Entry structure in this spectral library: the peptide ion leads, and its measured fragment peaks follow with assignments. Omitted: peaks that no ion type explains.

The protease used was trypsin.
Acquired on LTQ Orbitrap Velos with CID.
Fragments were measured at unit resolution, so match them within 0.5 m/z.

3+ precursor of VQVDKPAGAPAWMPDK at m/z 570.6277
228.08 7 b2
422.88 45 y7 2+
433.91 6 b9 2+
458.34 2 y8 2+
517.72 3 b11 2+
552.43 6 b5-H2O
553.37 7 b5-NH3
554.38 2 b5-NH3 iso1
562.03 10 y11-H2O 2+
611.12 2 b12 2+
635.18 2 y12 2+
692.61 15 y13 2+
742.13 100 y14 2+
747.41 3 y6
805.87 2 y15 2+
844.41 14 y7
845.46 5 y7 iso1
866.52 17 b9
867.50 9 b9 iso1
1140.60 2 y11
Est. probability: 99%

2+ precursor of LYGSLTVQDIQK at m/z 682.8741
249.12 17 a2
275.14 5 y2
277.08 14 b2
403.27 5 b4-H2O
421.22 8 b4
503.30 29 y4
504.28 5 y4 iso1
506.34 11 a5
516.31 15 b5-H2O
534.31 18 b5
545.02 8 y10 2+
614.38 5 y5-NH3
626.50 19 y11 2+
631.41 53 y5
632.44 9 y5 iso1
635.32 11 b6
673.71 64 prec-H2O 2+
716.42 19 b7-H2O
730.49 40 y6
731.48 13 y6 iso1
734.51 10 b7
831.50 100 y7
832.50 32 y7 iso1
844.54 7 b8-H2O
862.54 9 b8
863.49 5 b8 iso1
944.60 31 y8
945.58 14 y8 iso1
977.44 7 b9
1031.62 9 y9
1032.67 7 y9 iso1
1070.68 8 y10-H2O
1088.66 91 y10
1089.64 36 y10 iso1
1090.60 5 b10
1200.70 7 b11-H2O
1218.60 11 b11
1219.60 7 b11 iso1
Est. probability: 99%